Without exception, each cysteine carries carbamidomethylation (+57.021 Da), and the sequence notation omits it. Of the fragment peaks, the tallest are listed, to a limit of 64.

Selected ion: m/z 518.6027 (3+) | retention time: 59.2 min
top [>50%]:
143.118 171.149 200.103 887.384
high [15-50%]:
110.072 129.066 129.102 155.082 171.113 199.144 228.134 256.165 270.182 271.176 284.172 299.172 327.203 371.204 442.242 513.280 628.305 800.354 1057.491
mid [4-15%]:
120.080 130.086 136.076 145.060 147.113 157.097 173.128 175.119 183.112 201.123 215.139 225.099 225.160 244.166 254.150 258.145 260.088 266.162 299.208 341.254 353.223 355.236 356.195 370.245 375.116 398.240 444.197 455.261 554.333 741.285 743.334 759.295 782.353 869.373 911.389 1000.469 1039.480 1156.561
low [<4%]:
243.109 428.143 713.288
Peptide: AGAVVVGISGDDAASHK
Posterior probability: 0.99
Alternatives: -
Modified residues: none | Theoretical neutral mass: 1552.7845 Da | Error: +1.1 ppm | Explained intensity: 87% | Bond coverage: 15 of 16 | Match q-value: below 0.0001 | Precursor neutral mass: 1552.786 Da | Residues whose order the peaks leave open: A1-G2
Identified fragments:
110.072  imm(H)
129.066  b2
129.102  y1-H2O
130.086  y1-NH3
143.118  internal-AV-CO
145.060  internal-SG
147.113  y1
157.097  internal-VG
171.113  internal-AV
171.149  internal-VV-CO
173.128  internal-IS-CO
183.112  internal-IS-H2O
199.144  internal-VV
200.103  b3
201.123  internal-IS
225.099  internal-SH
228.134  internal-GAV
256.165  internal-VVG
258.145  internal-GIS
260.088  internal-SGD
266.162  y2-H2O
270.182  internal-AVV
271.176  a4
284.172  y2
299.172  b4
327.203  internal-GAVV
355.236  internal-VVVG
370.245  a5
371.204  y3
375.116  internal-SGDD
398.240  b5
442.242  y4
444.197  y9++
513.280  y5
554.333  b7
628.305  y6
743.334  y7
800.354  y8
869.373  y9-H2O
887.384  y9
1000.469  y10
1039.480  y11-H2O
1057.491  y11
1156.561  y12

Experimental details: The origin of the sample is Glycine max. Experimental condition: material: leaf; setting: growth chamber, vermiculite; time: 28 days after planting. Enzyme used for proteolysis: trypsin. Instrument = Q Exactive HF.